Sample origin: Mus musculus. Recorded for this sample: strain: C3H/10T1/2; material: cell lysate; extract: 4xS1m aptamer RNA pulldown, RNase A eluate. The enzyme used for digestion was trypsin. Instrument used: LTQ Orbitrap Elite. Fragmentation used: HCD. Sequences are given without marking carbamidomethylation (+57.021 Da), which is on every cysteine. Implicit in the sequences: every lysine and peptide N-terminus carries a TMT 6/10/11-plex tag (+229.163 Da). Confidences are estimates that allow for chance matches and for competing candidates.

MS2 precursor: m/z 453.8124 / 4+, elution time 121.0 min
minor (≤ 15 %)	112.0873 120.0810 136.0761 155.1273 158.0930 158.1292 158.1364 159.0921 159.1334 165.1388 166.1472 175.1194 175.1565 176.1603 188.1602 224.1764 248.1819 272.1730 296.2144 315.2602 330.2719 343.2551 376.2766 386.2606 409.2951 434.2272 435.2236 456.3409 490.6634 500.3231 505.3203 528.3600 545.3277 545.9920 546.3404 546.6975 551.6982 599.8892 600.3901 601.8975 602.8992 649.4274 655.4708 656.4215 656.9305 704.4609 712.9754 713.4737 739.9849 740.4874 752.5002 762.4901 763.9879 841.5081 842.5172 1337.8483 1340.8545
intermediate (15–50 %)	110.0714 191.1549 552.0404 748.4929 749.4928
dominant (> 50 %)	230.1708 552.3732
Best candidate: LLKHKEK
Confidence: probable
Modifications: only the fixed ones
Formula: C73[13C]16H154N16[15N]4O18
Error: +2.0 ppm
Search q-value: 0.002
Neutral mass: 1811.220 Da
Stretches of unproven order: H4-K5
Fragment annotation:
tag ion: 230.1708
immonium H: 110.0714
b1: 343.2551
y1: 376.2766
y2: 505.3203
a1: 315.2602
y4^2: 500.3231
b2: 456.3409
y6^3: 490.6634